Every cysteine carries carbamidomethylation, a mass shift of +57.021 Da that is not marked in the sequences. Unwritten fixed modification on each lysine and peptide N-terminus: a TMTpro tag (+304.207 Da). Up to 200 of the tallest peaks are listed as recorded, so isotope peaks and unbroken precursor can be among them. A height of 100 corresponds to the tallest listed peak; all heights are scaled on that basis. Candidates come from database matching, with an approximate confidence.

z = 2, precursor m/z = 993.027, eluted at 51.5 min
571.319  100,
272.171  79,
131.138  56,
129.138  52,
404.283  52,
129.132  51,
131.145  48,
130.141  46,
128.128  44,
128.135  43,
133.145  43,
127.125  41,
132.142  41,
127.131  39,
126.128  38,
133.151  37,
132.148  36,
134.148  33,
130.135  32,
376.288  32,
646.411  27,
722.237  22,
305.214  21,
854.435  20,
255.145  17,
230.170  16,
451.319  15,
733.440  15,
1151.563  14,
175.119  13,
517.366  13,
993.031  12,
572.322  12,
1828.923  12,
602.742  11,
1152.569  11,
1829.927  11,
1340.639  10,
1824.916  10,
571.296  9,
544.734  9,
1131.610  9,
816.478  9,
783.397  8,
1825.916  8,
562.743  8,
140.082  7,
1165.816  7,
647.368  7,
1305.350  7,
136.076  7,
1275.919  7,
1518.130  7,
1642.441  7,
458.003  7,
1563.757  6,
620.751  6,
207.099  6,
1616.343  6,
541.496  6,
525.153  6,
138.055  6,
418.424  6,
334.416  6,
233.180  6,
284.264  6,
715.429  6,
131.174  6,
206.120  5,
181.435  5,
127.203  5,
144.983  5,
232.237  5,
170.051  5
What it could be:
  VLESTPAEAPDGLEPR: 99%
Chemical formula: C80[13C]7H142N20[15N]2O30
Calculated mass: 1984.0438 Da
Stretches of unproven order: P6-E8, P10-D11, G12-E14
Peak identities: 126.128 [reporter], 127.125 [reporter], 127.131 [reporter], 128.128 [reporter], 128.135 [reporter], 129.132 [reporter], 129.138 [reporter], 130.135 [reporter], 130.141 [reporter], 131.138 [reporter], 131.145 [reporter], 132.142 [reporter], 132.148 [reporter], 133.145 [reporter], 133.151 [reporter], 134.148 [reporter], 175.119 [y(1)], 255.145 [y(2)-NH3], 272.171 [y(2)], 305.214 [cleaved tag], 376.288 [a(1)], 404.283 [b(1)], 517.366 [b(2)], 571.319 [y(5)], 572.322 [y(5) M+1], 646.411 [b(3)], 715.429 [b(4)-H2O], 733.440 [b(4)], 783.397 [y(7)], 816.478 [b(5)-H2O], 854.435 [y(8)], 993.031 [precursor²⁺], 1131.610 [b(8)], 1151.563 [y(11)], 1152.569 [y(11) M+1], 1563.757 [y(15)-H2O]

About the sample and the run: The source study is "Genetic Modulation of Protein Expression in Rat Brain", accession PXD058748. The material is from Rattus norvegicus. Enzyme used for proteolysis: trypsin. Peptides were fragmented with HCD and the spectra were recorded on Orbitrap Fusion.